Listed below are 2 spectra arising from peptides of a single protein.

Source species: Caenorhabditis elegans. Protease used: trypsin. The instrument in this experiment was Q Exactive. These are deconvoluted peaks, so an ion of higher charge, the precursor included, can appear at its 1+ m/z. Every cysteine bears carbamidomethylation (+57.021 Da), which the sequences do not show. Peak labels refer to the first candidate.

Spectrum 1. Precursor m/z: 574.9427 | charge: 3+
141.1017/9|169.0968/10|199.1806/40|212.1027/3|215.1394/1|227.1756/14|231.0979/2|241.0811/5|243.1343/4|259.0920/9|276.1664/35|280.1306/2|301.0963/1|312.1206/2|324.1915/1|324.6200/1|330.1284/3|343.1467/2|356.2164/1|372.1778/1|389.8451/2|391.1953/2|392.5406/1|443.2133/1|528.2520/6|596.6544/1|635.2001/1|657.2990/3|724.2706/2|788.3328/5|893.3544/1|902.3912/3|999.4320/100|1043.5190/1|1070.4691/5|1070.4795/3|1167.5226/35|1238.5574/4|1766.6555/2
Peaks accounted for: 276.17 -> y2 | 391.20 -> y3 | 528.25 -> y4 | 657.30 -> y5 | 788.33 -> y6 | 999.43 -> y8 | 1070.47 -> y9 | 1167.52 -> y10 | 1238.56 -> y11 | 227.18 -> b2 | 356.22 -> b3 | 199.18 -> a2 | 141.10 -> int AP-28 | 169.10 -> int AP | 212.10 -> int PN | 215.14 -> int IE-28 | 231.10 -> int EE-28 | 241.08 -> int EE-18 | 243.13 -> int IE | 259.09 -> int EE | 312.12 -> int EEA-18 | 330.13 -> int EEA | 343.15 -> int PNM | 372.18 -> int IEE | 443.21 -> int IEEA | 724.27 -> int PNMEHD
Sequence: IIEEAPAPNMEHDTR
Certainty: 99%
Alternatives: none close

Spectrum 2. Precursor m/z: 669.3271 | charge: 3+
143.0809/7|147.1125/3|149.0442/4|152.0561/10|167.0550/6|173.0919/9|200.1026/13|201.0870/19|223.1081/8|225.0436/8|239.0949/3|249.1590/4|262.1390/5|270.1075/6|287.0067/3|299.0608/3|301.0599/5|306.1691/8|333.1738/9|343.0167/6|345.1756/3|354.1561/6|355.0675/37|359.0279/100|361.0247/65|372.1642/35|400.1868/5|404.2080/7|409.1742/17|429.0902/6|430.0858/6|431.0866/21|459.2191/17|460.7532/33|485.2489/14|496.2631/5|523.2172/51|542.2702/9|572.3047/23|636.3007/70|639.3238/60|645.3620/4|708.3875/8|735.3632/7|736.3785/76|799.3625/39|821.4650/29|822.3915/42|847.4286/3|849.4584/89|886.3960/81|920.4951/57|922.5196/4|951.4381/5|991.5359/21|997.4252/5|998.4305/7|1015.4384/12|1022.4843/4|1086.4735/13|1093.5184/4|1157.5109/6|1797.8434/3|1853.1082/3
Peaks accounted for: 147.11 -> y1 | 262.14 -> y2 | 409.17 -> y3 | 523.22 -> y4 | 636.30 -> y5 | 799.36 -> y6 | 400.19 -> y6^2+ | 886.40 -> y7 | 1015.44 -> y8 | 1086.47 -> y9 | 1157.51 -> y10 | 372.16 -> b3 | 485.25 -> b4 | 542.27 -> b5 | 639.32 -> b6 | 736.38 -> b7 | 849.46 -> b8 | 920.50 -> b9 | 460.75 -> b9^2+ | 991.54 -> b10 | 345.18 -> y3-64 | 459.22 -> y4-64 | 572.30 -> y5-64 | 735.36 -> y6-64 | 822.39 -> y7-64 | 951.44 -> y8-64 | 997.43 -> y8-18 | 1093.52 -> y10-64 | 354.16 -> b3-18 | 821.47 -> a8 | 143.08 -> int AA | 173.09 -> int AE-28 | 201.09 -> int AE
Sequence: AYHIGPPLAAESYLNM[+15.9949]DK
Certainty: 99%
Alternatives: none close

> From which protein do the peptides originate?
Methylcrotonoyl-CoA carboxylase subunit alpha, mitochondrial (mccc-1, O45430).

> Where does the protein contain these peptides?
AYHIGPPLAAESYLNMDK (65-82), IIEEAPAPNMEHDTR (255-269).

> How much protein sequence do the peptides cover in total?
5% (33 of 671 residues).